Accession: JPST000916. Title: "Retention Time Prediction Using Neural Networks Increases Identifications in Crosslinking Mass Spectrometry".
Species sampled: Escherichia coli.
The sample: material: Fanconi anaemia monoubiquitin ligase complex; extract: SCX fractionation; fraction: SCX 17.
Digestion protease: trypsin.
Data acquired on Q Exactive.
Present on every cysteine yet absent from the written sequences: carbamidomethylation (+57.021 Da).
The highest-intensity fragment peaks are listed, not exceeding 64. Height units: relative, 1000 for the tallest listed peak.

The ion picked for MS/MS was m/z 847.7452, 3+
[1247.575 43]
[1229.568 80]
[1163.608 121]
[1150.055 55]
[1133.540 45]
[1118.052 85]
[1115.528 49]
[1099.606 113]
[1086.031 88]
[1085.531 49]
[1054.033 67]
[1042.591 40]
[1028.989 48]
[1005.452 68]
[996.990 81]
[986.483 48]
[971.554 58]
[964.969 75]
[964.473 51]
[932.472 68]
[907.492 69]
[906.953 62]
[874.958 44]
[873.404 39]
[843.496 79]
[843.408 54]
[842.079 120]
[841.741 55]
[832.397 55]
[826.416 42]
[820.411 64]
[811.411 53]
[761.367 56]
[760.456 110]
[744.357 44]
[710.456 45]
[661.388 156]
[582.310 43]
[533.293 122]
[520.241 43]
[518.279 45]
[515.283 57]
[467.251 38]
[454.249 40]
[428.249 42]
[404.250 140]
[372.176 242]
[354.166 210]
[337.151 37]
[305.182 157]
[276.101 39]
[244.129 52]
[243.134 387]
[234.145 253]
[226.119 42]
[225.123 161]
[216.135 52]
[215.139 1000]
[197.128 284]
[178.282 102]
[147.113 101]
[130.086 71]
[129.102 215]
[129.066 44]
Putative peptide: EIELEDKFENMGAQM(+15.99)VKEVASK (99%)
Chemical formula: C108H177N27O39S2
Theoretical neutral mass: 2540.2138 Da
Precursor error: -0.0 ppm
Explained intensity: 84%
Bond coverage: 17 of 21
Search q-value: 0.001
Source protein: Chaperonin GroEL (groEL, P0A6F7)
Measured neutral mass: 2540.214 Da
Residues the ladder does not order: E1-I2, K7-E9, G12-A13
Identified fragments: int(GA) (129.066), y1-H2O (129.102), y1-NH3 (130.086), y1 (147.113), a2 (215.139), y2-H2O (216.135), b2-H2O (225.123), y2 (234.145), b2 (243.134), int(DK) (244.129), int(QM(+15.99)) (276.101), y3 (305.182), b3-H2O (354.166), b3 (372.176), y4 (404.250), int(KEVA) (428.249), y8^2+ (454.249), b4-H2O (467.251), y5-H2O (515.283), y9^2+ (518.279), int(EDKF) (520.241), y5 (533.293), y11^2+ (582.310), y6 (661.388), y7 (760.456), precursor-CH4SO^3+ (826.416), precursor-H2O^3+ (841.741), precursor-H2O^3+ 13C (842.079), y8-CH4SO (843.496), y16-CH4SO^2+ (874.958), y16^2+ (906.953), y8 (907.492), y17-CH4SO^2+ (932.472), y17^2+ (964.473), y17^2+ 13C (964.969), y9-CH4SO (971.554), b8-H2O (986.483), y18-CH4SO^2+ (996.990), y18^2+ (1028.989), y10-CH4SO (1042.591), y19^2+ (1085.531), y19^2+ 13C (1086.031), y11-CH4SO (1099.606), b9-H2O (1115.528), y20-CH4SO^2+ (1118.052), b9 (1133.540), y20^2+ (1150.055), y11 (1163.608), b10-H2O (1229.568), b10 (1247.575)